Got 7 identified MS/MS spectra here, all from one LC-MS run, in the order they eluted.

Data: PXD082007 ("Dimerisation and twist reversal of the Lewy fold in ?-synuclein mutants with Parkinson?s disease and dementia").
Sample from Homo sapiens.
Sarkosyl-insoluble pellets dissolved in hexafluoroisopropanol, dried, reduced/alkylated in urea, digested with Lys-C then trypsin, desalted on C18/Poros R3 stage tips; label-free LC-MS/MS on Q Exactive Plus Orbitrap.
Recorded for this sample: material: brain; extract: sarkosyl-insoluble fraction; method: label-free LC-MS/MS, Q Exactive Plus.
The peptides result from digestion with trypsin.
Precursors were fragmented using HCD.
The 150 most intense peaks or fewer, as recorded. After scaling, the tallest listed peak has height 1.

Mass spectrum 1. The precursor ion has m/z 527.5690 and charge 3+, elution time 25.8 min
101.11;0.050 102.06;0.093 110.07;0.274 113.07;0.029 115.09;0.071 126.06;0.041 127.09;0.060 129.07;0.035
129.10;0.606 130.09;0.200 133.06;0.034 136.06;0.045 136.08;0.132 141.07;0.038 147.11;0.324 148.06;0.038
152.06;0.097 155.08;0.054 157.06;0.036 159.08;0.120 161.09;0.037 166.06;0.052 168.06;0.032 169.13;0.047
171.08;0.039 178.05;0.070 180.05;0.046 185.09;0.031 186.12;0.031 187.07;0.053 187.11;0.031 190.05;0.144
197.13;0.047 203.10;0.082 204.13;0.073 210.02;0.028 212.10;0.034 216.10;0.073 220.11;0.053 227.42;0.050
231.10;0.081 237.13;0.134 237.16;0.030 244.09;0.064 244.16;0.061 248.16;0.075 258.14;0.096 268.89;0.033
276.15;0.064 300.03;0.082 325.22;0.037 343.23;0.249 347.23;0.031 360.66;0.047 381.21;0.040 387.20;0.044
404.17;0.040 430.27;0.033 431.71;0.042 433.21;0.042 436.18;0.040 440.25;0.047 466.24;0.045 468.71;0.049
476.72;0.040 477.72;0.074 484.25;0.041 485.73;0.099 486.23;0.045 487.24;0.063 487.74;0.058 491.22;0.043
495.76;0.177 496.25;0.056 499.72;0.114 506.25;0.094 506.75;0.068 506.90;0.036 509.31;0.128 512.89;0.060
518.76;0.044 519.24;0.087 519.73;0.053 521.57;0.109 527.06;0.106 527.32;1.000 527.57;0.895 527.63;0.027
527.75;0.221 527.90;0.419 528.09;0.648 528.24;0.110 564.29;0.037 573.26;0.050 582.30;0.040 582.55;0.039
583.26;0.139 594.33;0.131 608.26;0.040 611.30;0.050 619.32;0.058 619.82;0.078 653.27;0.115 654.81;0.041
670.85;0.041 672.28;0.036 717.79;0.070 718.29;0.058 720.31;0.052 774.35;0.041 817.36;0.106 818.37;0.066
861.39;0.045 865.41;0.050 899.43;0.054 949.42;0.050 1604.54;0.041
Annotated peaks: y1 +K at 147.11 | y2 +E at 276.15 | y3 +C(+57.02) at 436.18 | y4 +F at 583.26 | y5 +H at 720.31 | y5++ at 360.66 | y6++ +S at 404.17 | b2 +TE at 231.10 | b3 +R at 387.20 | b7 at 774.35 | b8 +S at 861.39 | b9++ +H at 499.72 | b10++ +F at 573.26 | b11++ +C(+57.02) at 653.27 | b12++ +E at 717.79 | y1-H2O at 129.10 | y1-NH3 at 130.09 | y2-H2O at 258.14 | b9-NH3++ at 491.22 | a2 at 203.10 | prec-H2O+++ at 521.57 | prec+++ at 527.57 | int(RIGC(+57.02)) at 487.24 | Imm-K at 101.11 | Imm-E at 102.06 | Imm-H at 110.07 | prec+++ M+1 at 527.90 | b12++ M+1 at 718.29
Best hit: TERIGC(+57.02)GSHFC(+57.02)EK (prob. 99%)
Mods: carbamidomethylation on C6 and carbamidomethylation on C11
Precursor error: -1.2 ppm
Share of listed intensity explained: 37%
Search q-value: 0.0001
Source protein: Peptidase inhibitor 16 (PI16, Q6UXB8)
Organism: Homo sapiens

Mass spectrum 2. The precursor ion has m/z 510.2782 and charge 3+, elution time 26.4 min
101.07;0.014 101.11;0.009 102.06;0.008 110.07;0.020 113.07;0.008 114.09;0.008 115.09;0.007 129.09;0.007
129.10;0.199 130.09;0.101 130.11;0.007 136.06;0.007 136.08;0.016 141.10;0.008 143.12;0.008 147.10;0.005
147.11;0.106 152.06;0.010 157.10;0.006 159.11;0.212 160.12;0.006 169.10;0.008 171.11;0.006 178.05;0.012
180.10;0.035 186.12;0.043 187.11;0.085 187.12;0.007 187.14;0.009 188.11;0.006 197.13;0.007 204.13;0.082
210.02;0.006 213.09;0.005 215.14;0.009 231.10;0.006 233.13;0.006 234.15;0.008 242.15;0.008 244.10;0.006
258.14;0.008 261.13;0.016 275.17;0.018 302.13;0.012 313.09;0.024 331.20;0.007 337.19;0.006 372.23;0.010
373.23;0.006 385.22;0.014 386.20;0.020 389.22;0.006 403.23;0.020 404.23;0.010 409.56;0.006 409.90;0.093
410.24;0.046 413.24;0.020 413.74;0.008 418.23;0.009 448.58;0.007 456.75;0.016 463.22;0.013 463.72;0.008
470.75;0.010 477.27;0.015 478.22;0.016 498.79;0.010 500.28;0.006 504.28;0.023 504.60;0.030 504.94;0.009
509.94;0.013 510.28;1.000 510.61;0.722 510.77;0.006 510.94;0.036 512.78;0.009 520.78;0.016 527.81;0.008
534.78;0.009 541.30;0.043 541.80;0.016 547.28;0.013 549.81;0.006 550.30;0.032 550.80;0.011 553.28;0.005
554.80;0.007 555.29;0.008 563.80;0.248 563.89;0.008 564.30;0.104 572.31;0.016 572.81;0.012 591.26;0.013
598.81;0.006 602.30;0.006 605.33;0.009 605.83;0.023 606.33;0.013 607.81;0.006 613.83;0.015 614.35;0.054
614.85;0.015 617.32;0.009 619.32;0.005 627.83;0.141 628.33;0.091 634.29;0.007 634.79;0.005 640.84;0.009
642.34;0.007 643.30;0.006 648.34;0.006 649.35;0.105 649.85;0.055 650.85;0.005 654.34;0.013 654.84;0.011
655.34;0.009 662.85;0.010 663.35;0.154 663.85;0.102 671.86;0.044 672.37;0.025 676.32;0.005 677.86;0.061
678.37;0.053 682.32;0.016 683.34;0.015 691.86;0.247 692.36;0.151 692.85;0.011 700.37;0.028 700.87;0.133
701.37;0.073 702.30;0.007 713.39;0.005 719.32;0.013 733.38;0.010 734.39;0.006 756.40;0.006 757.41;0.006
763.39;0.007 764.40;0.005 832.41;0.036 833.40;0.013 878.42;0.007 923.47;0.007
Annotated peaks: y1 +K at 147.11 | y2 +G at 204.13 | y3 +A at 275.17 | y4 +Q at 403.23 | y11++ at 614.35 | y11+++ at 409.90 | y12++ +D at 671.86 | b2 +SV at 187.11 | b3 +D at 302.13 | b7 at 756.40 | b8++ +R at 456.75 | b10++ +VD at 563.80 | b11++ +Q at 627.83 | b12++ +A at 663.35 | b13++ +G at 691.86 | y1-H2O at 129.10 | y1-NH3 at 130.09 | y2-H2O at 186.12 | y3-NH3 at 258.14 | y4-H2O at 385.22 | y4-NH3 at 386.20 | y11-NH3++ at 605.83 | y12-H2O++ at 662.85 | b2-H2O at 169.10 | b10-H2O++ at 554.80 | b10-NH3++ at 555.29 | b11-NH3++ at 619.32 | b12-H2O++ at 654.34 | a2 at 159.11 | prec-H2O+++ at 504.28 | prec-NH3+++ at 504.60 | prec+++ at 510.28 | int(QI) at 242.15 | Imm-Q at 101.07 | Imm-K at 101.11 | y1-H2O M+1 at 130.11 | a2 M+1 at 160.12 | y2-H2O M+1 at 187.12 | b2 M+1 at 188.11 | y4 M+1 at 404.23 | y11+++ M+1 at 410.24 | prec-NH3+++ M+1 at 504.94 | prec+++ M+1 at 510.61 | prec+++ M+2 at 510.94 | b10++ M+1 at 564.30 | y11-NH3++ M+1 at 606.33 | y11++ M+1 at 614.85 | b11++ M+1 at 628.33 | b12-H2O++ M+1 at 654.84 | b12-H2O++ M+2 at 655.34 | b12++ M+1 at 663.85 | y12++ M+1 at 672.37 | b13++ M+1 at 692.36
Best hit: SVDGRQIRVDQAGK (prob. 99%)
Mods: none
Precursor error: +0.7 ppm
Share of listed intensity explained: 76%
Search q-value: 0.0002
Source protein: Cold-inducible RNA-binding protein (CIRBP, Q14011)
Organism: Homo sapiens

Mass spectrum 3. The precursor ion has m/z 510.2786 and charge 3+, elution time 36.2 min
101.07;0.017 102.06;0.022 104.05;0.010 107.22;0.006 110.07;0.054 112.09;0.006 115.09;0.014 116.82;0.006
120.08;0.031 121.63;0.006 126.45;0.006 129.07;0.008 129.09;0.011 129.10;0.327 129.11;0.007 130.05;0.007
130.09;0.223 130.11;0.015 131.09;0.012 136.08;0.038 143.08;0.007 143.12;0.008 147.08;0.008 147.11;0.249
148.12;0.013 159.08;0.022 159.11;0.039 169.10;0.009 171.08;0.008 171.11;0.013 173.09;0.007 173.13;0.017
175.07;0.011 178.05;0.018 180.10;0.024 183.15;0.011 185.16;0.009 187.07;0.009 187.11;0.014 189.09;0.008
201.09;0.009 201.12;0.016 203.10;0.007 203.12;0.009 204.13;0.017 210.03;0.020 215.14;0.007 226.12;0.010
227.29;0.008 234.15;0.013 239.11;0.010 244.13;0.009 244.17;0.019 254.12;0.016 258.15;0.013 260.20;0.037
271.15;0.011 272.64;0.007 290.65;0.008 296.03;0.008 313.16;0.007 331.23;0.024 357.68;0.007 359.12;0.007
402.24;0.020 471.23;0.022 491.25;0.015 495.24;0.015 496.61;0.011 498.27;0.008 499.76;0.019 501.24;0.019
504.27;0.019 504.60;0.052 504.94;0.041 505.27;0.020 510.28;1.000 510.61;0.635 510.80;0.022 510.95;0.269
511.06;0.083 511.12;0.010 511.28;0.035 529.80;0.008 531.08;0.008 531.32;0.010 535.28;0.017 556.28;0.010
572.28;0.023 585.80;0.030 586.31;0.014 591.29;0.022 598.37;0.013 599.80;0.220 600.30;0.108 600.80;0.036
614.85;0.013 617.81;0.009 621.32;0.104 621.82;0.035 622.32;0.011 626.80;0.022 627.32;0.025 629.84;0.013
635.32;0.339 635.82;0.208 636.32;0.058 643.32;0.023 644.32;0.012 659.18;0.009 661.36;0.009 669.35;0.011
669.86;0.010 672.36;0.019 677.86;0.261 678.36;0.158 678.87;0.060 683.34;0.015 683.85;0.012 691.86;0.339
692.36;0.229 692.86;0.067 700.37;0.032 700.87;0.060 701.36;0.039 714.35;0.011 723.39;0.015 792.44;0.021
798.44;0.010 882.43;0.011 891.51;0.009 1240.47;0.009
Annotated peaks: y1 +K at 147.11 | y2 +L at 260.20 | y3 +A at 331.23 | y5 +AE at 531.32 | y10++ at 529.80 | y12++ +AE at 629.84 | b2 +NR at 271.15 | b4 +AE at 471.23 | b5 +T at 572.28 | b6 +A at 643.32 | b7 +A at 714.35 | b7++ at 357.68 | b9++ +QR at 499.76 | b10++ +A at 535.28 | b11++ +E at 599.80 | b12++ +A at 635.32 | b13++ +L at 691.86 | y1-H2O at 129.10 | y1-NH3 at 130.09 | y7-NH3 at 798.44 | y11-NH3++ at 585.80 | y12-NH3++ at 621.32 | b2-NH3 at 254.12 | b6-H2O++ at 313.16 | b9-NH3++ at 491.25 | b11-NH3++ at 591.29 | b12-NH3++ at 626.80 | b13-NH3++ at 683.34 | prec-H2O+++ at 504.27 | prec-NH3+++ at 504.60 | prec+++ at 510.28 | int(AA-CO) at 115.09 | int(AA) at 143.08 | int(TA) at 173.09 | int(AE) at 201.09 | int(TAA-H2O) at 226.12 | int(TAA) at 244.13 | Imm-Q at 101.07 | Imm-E at 102.06 | Imm-R-NH3 at 112.09 | y1-NH3 M+1 at 131.09 | y1 M+1 at 148.12 | prec-NH3+++ M+1 at 504.94 | prec-NH3+++ M+2 at 505.27 | prec+++ M+1 at 510.61 | prec+++ M+2 at 510.95 | prec+++ M+3 at 511.28 | y11-NH3++ M+1 at 586.31 | b11++ M+1 at 600.30 | b11++ M+2 at 600.80 | y12-NH3++ M+1 at 621.82 | y12-NH3++ M+2 at 622.32 | b12++ M+1 at 635.82 | b12++ M+2 at 636.32 | b6 M+1 at 644.32 | b13-NH3++ M+1 at 683.85 | b13++ M+1 at 692.36 | b13++ M+2 at 692.86
Best hit: NRAETAAQRAEALK (prob. 99%)
Mods: none
Precursor error: +1.4 ppm
Share of listed intensity explained: 76%
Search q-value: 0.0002
Source protein: Rap1 GTPase-activating protein 1 (RAP1GAP, P47736)
Organism: Homo sapiens

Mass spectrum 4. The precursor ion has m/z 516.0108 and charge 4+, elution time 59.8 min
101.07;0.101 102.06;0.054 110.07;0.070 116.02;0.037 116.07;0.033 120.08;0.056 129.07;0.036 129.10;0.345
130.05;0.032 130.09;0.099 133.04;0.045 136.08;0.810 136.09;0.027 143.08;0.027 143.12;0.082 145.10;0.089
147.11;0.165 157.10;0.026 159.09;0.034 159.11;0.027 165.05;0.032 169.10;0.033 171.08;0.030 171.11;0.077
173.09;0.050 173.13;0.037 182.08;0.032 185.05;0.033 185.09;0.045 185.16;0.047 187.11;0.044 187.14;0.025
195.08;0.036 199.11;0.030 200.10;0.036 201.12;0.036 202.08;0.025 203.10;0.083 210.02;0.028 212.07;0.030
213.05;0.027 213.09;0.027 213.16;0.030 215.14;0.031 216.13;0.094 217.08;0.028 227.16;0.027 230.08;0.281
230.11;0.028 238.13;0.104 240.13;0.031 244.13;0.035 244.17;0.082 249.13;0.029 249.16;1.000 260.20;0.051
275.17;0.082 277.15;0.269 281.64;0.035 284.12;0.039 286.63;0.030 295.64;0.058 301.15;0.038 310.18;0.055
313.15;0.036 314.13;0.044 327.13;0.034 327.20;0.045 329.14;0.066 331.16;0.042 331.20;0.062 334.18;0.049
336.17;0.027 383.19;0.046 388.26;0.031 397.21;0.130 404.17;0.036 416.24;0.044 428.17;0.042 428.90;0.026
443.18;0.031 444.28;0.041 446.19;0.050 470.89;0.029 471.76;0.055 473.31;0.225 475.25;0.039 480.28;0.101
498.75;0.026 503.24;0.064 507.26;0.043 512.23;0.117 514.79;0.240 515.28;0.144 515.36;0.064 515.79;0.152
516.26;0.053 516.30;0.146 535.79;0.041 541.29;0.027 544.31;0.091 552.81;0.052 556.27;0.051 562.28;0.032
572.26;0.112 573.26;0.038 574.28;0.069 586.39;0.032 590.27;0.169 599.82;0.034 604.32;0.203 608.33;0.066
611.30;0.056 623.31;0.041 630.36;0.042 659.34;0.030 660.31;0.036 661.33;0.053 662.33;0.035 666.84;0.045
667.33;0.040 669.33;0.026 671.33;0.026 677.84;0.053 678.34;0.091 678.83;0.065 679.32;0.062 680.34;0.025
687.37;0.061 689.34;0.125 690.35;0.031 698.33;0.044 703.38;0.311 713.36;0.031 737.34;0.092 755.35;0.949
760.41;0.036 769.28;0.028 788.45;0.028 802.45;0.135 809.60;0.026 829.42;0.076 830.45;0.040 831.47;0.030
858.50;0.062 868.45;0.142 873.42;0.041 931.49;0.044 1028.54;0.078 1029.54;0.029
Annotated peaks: y1 +K at 147.11 | y4 +PTK at 473.31 | y5 +I at 586.39 | y7 +DE at 830.45 | y8 +T at 931.49 | y9 +P at 1028.54 | y15++ at 829.42 | b3 +SRC(+57.02) at 404.17 | b4 +V at 503.24 | b5 +S at 590.27 | b5++ at 295.64 | b6 +V at 689.34 | y1-H2O at 129.10 | y1-NH3 at 130.09 | y12-H2O++ at 677.84 | y12-NH3++ at 678.34 | b5-H2O at 572.26 | b5-H2O++ at 286.63 | b6-H2O at 671.33 | b6-H2O++ at 336.17 | a5 at 562.28 | Imm-Q at 101.07 | Imm-E at 102.06 | Imm-C(cam) at 133.04 | b5-H2O M+1 at 573.26 | b6 M+1 at 690.35 | y9 M+1 at 1029.54
Best hit: SRC(+57.02)VSVQTDPTDEIPTKK (prob. 90%)
Mods: carbamidomethylation on C3
Precursor error: -3.3 ppm
Share of listed intensity explained: 18%
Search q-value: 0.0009
Source protein: Protein SON (SON, P18583)
Organism: Homo sapiens

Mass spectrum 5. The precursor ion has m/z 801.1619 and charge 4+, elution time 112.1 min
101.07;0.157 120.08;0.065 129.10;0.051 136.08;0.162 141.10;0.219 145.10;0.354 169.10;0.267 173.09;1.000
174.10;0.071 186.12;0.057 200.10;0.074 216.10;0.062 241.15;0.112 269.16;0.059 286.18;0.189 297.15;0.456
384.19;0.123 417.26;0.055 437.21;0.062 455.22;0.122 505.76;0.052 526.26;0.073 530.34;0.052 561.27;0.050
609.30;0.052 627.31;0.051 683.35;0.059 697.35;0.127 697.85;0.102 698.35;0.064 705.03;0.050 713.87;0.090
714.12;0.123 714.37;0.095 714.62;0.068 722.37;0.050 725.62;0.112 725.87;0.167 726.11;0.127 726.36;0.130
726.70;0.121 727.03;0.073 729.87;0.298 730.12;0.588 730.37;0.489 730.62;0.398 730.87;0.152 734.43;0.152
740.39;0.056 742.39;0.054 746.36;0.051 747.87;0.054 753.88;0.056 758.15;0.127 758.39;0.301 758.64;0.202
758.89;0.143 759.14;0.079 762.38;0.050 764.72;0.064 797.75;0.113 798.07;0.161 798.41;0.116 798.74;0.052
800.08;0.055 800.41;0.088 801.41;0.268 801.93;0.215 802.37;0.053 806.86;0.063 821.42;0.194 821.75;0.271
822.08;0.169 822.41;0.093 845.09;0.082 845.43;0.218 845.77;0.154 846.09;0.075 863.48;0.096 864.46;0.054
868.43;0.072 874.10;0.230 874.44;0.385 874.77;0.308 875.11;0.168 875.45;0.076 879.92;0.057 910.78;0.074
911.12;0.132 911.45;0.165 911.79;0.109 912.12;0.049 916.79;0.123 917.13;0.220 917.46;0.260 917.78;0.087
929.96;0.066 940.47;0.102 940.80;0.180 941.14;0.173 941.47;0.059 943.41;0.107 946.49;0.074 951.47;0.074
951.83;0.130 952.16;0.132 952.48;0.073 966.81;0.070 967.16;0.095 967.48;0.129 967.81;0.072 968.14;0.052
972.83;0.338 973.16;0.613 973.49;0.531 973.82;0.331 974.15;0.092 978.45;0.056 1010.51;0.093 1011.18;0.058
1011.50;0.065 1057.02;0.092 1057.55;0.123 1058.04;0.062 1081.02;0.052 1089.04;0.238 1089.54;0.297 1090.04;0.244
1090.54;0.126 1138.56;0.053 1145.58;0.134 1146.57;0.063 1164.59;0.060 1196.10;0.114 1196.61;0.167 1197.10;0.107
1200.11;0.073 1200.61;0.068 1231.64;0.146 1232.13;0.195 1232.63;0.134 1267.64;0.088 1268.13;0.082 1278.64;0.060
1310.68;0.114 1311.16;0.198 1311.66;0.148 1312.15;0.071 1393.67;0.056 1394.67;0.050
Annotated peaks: y3 +NRK at 417.26 | y4 +L at 530.34 | y6 +GF at 734.43 | y7 +E at 863.48 | y8 +M(+15.99) at 1010.51 | y8++ at 505.76 | y9 +Q at 1138.56 | y12 +PSA at 1393.67 | y12++ at 697.35 | y13++ +T at 747.87 | y19++ at 1089.04 | y20++ +L at 1145.58 | y21++ +T at 1196.10 | y21+++ at 797.75 | y22++ +A at 1231.64 | y22+++ at 821.42 | y23+++ +A at 845.09 | y24++ +S at 1310.68 | y24+++ at 874.10 | y25+++ +Q at 916.79 | y26+++ +A at 940.47 | y27+++ +P at 972.83 | y27++++ at 729.87 | b2 +TA at 173.09 | b3 +L at 286.18 | b8 at 740.39 | y1-H2O at 129.10 | y9-NH3++ at 561.27 | y11-H2O at 1278.64 | b8-H2O at 722.37 | b17-H2O++ at 845.43 | a2 at 145.10 | int(PAQ) at 297.15 | int(PAQS) at 384.19 | int(PAQSA) at 455.22 | int(PAQSAA) at 526.26 | int(PARTQE) at 683.35 | Imm-Q at 101.07 | Imm-F at 120.08 | b2 M+1 at 174.10 | y12++ M+1 at 697.85 | y12++ M+2 at 698.35 | y27++++ M+1 at 730.12 | y27++++ M+2 at 730.37 | y27++++ M+3 at 730.62 | y22+++ M+1 at 821.75 | y22+++ M+2 at 822.08 | y24+++ M+1 at 874.44 | y24+++ M+2 at 874.77 | y24+++ M+3 at 875.11 | y25+++ M+1 at 917.13 | y25+++ M+2 at 917.46 | y26+++ M+1 at 940.80 | y26+++ M+2 at 941.14 | y26+++ M+3 at 941.47 | y27+++ M+1 at 973.16 | y27+++ M+2 at 973.49 | y27+++ M+3 at 973.82 | y19++ M+1 at 1089.54 | y19++ M+2 at 1090.04 | y19++ M+3 at 1090.54 | y21++ M+1 at 1196.61 | y12 M+1 at 1394.67
Best hit: TALPAQSAATLPARTQETPSAQM(+15.99)EGFLNRK (prob. 99%)
Mods: oxidation on M23
Precursor error: -2.0 ppm
Share of listed intensity explained: 58%
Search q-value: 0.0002
Source protein: Spectrin beta chain, non-erythrocytic 1 (SPTBN1, Q01082)
Organism: Homo sapiens

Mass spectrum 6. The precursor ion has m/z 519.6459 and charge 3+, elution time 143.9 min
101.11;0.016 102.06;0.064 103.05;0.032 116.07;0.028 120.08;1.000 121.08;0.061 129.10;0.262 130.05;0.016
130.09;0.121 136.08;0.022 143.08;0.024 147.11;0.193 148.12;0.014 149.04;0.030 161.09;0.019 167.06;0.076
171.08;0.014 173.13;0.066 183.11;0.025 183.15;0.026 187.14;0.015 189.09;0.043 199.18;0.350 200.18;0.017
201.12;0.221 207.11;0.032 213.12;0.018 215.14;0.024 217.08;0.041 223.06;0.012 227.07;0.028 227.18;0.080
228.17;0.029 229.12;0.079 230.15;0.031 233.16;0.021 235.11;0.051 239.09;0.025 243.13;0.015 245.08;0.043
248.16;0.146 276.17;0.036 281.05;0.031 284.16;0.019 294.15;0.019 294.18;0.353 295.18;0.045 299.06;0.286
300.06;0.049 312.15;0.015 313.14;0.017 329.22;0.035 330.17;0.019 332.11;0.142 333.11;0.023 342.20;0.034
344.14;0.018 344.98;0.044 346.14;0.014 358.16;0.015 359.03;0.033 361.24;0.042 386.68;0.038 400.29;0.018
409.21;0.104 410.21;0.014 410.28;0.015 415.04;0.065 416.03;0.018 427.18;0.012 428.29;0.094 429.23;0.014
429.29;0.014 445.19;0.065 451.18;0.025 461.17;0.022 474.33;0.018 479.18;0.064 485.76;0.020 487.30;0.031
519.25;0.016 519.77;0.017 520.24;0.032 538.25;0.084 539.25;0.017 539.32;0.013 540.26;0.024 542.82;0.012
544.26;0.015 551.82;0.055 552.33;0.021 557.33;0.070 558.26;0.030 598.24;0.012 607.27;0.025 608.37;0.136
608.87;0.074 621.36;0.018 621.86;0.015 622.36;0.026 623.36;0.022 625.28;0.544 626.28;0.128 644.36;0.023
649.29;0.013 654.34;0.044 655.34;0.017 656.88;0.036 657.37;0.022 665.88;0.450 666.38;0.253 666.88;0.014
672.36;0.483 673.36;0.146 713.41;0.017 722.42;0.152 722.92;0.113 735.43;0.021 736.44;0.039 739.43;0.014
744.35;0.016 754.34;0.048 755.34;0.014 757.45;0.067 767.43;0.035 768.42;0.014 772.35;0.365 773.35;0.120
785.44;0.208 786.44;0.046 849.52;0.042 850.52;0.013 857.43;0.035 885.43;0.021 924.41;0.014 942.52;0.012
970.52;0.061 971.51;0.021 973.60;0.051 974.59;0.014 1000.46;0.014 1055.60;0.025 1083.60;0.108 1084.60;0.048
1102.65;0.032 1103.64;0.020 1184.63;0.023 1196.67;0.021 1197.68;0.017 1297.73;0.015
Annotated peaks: y1 +K at 147.11 | y2 +T at 248.16 | y3 +L at 361.24 | y4 +L at 474.33 | y8 at 973.60 | y8++ at 487.30 | y9 +E at 1102.65 | y9++ at 551.82 | y10++ +L at 608.37 | y11++ +D at 665.88 | y12++ +L at 722.42 | b2 +LL at 227.18 | b3 +D at 342.20 | b8 at 970.52 | b8++ at 485.76 | b9 +I at 1083.60 | y1-H2O at 129.10 | y1-NH3 at 130.09 | y2-H2O at 230.15 | y2-NH3++ at 116.07 | y9-H2O++ at 542.82 | y11-H2O++ at 656.88 | y11-NH3++ at 657.37 | y12-H2O++ at 713.41 | a2 at 199.18 | a8 at 942.52 | a9 at 1055.60 | int(DLE) at 358.16 | Imm-K at 101.11 | Imm-E at 102.06 | y1 M+1 at 148.12 | a2 M+1 at 200.18 | y9++ M+1 at 552.33 | y10++ M+1 at 608.87 | y11++ M+1 at 666.38 | y11++ M+2 at 666.88 | y12++ M+1 at 722.92 | b9 M+1 at 1084.60
Best hit: LLDLETERILLTK (prob. 99%)
Mods: none
Precursor error: -1.7 ppm
Share of listed intensity explained: 31%
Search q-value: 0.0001
Source protein: Golgin subfamily A member 4 (GOLGA4, Q13439)
Organism: Homo sapiens

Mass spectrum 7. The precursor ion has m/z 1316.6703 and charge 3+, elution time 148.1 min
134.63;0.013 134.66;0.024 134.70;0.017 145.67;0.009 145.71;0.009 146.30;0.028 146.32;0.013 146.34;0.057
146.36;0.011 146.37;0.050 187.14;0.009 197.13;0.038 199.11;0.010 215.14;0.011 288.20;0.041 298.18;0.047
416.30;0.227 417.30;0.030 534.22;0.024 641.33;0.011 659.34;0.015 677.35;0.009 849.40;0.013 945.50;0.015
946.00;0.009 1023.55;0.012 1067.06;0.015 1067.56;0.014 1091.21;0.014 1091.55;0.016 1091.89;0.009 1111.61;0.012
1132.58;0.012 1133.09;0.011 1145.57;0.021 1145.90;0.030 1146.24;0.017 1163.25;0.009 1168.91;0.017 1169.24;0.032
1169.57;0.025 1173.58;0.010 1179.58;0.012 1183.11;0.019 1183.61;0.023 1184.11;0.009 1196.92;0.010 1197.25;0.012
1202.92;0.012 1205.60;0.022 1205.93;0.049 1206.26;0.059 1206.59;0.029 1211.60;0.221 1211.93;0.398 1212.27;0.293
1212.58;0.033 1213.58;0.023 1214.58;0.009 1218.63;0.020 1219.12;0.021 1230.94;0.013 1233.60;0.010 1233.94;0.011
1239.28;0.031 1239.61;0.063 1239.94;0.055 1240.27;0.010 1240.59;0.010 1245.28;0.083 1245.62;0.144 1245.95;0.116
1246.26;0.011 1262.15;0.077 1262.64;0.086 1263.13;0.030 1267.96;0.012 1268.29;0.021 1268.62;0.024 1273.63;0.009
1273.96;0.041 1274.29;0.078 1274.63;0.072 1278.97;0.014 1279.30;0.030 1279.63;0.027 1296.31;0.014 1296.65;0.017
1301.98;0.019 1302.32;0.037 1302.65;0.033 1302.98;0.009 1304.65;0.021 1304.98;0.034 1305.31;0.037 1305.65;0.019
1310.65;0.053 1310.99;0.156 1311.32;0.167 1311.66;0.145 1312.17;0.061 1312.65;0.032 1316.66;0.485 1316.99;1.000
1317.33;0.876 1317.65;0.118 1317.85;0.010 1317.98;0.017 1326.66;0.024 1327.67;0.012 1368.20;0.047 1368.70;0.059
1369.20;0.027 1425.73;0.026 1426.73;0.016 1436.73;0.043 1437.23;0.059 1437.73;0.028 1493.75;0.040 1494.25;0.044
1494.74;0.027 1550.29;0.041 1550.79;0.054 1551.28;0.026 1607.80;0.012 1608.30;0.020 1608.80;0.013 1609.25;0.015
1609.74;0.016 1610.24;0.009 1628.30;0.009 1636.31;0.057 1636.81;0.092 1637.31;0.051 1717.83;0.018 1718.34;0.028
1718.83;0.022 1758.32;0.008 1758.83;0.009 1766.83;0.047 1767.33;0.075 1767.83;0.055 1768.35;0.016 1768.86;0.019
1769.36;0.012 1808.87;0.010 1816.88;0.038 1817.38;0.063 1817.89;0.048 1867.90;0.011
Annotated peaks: y3 +LRK at 416.30 | y10 at 1111.61 | y16++ at 945.50 | y18++ +GV at 1023.55 | y19++ +S at 1067.06 | y20++ +M at 1132.58 | y21++ +T at 1183.11 | y22++ +A at 1218.63 | y23++ +S at 1262.15 | y25++ +LV at 1368.20 | y26++ +H at 1436.73 | y27++ +N at 1493.75 | y28++ +L at 1550.29 | y29++ +D at 1607.80 | y30++ +G at 1636.31 | y31++ +Y at 1717.83 | y33++ +PT at 1816.88 | y33+++ at 1211.60 | b2 +LT at 215.14 | b6 at 677.35 | b8 +GD at 849.40 | b12 at 1326.66 | b13 +V at 1425.73 | b33++ at 1766.83 | b2-H2O at 197.13 | b3-H2O at 298.18 | b6-H2O at 659.34 | b33-NH3++ at 1758.32 | a2 at 187.14 | prec-H2O+++ at 1310.65 | prec-NH3+++ at 1310.99 | int(TP) at 199.11 | int(PTYGD) at 534.22 | y3 M+1 at 417.30 | y16++ M+1 at 946.00 | y19++ M+1 at 1067.56 | y20++ M+1 at 1133.09 | y21++ M+1 at 1183.61 | y21++ M+2 at 1184.11 | y33+++ M+1 at 1211.93 | y33+++ M+2 at 1212.27 | y22++ M+1 at 1219.12 | y23++ M+1 at 1262.64 | prec-NH3+++ M+1 at 1311.32 | prec-NH3+++ M+2 at 1311.66 | b12 M+1 at 1327.67 | y25++ M+1 at 1368.70 | y25++ M+2 at 1369.20 | b13 M+1 at 1426.73 | y26++ M+1 at 1437.23 | y26++ M+2 at 1437.73 | y27++ M+1 at 1494.25 | y27++ M+2 at 1494.74 | y28++ M+1 at 1550.79 | y28++ M+2 at 1551.28 | y29++ M+1 at 1608.30 | y29++ M+2 at 1608.80 | y30++ M+1 at 1636.81 | y30++ M+2 at 1637.31 | y31++ M+1 at 1718.34 | y31++ M+2 at 1718.83 | b33-NH3++ M+1 at 1758.83 | b33++ M+1 at 1767.33 | b33++ M+2 at 1767.83 | y33++ M+1 at 1817.38 | y33++ M+2 at 1817.89
Best hit: LTTPTYGDLNHLVSATMSGVTTC(+57.02)LRFPGQLNADLRK (prob. 90%)
Mods: carbamidomethylation on C23
Precursor error: -3.6 ppm
Share of listed intensity explained: 43%
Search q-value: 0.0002